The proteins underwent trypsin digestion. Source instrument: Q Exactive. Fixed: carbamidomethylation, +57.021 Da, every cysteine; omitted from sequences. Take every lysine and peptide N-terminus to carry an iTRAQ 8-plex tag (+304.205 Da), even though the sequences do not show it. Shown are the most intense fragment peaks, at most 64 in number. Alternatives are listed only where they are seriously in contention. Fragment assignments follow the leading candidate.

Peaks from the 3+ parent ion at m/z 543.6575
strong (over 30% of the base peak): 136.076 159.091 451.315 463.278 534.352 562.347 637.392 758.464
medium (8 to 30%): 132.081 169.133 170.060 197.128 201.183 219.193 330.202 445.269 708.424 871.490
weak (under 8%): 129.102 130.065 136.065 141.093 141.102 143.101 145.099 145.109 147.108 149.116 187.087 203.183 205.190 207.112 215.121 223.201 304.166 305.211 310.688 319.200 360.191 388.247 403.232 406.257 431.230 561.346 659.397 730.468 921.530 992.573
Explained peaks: no assignments
Candidates: not identified
Precursor neutral mass: 1627.951 Da